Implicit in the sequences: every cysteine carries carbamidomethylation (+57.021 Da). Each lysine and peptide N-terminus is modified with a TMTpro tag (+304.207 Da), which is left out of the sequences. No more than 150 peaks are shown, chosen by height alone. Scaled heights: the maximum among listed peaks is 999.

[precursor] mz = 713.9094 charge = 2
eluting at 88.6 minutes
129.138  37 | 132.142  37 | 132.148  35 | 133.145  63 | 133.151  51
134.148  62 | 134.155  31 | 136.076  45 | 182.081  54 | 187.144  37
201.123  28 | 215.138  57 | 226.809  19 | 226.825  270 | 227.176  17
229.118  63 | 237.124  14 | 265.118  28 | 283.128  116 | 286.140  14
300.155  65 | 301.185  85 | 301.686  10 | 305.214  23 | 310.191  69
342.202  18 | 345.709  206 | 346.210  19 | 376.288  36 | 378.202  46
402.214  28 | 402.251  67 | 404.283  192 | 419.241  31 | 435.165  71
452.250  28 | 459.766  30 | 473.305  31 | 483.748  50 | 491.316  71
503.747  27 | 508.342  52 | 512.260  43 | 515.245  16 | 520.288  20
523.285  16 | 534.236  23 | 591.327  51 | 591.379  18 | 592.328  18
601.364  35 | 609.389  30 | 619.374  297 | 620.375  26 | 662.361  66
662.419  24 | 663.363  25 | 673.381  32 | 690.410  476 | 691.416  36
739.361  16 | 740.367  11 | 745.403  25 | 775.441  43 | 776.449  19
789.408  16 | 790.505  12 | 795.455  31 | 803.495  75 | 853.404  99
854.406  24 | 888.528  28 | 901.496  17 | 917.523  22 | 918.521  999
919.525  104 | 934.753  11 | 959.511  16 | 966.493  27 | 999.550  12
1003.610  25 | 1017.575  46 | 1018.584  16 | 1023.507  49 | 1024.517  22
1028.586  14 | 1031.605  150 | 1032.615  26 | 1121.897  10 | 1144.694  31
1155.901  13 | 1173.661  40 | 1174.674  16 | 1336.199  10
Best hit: VSQALDILTY
Match confidence: 99%
Modifications: only the fixed ones; Monoisotopic mass: 1425.8040 Da; Mass error: +0.2 ppm; Bond coverage: 9 of 9; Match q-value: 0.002; Precursor neutral mass: 1425.804 Da
Peak identities: b6 = 918.521, b4 = 690.410, b3 = 619.374, b1 = 404.283, b7 = 1031.605, y2 = 283.128, b6 M+1 = 919.525, b5 = 803.495, b2 = 491.316, internal-ALD = 300.155, reporter ion = 133.145, internal-LD = 229.118, reporter ion = 134.148, internal-LT = 215.138, y1 = 182.081, reporter ion = 133.151, y3-18 = 378.202, immonium Y = 136.076, reporter ion = 132.142, reporter ion = 129.138, internal-LT-28 = 187.144, b4 M+1 = 691.416, a1 = 376.288, b3-18 = 601.364, reporter ion = 132.148, b4-17 = 673.381, b2-18 = 473.305, b8 = 1144.694, reporter ion = 134.155, y2-18 = 265.118, internal-LD-28 = 201.123, b7 M+1 = 1032.615, b3 M+1 = 620.375, a7 = 1003.610, a4 = 662.419, intact tag = 305.214, internal-LDI = 342.202, a3 = 591.379, internal-IL = 227.176, b6-17 = 901.496

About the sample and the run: Protease used: trypsin. Analysis was carried out on Orbitrap Fusion Lumos.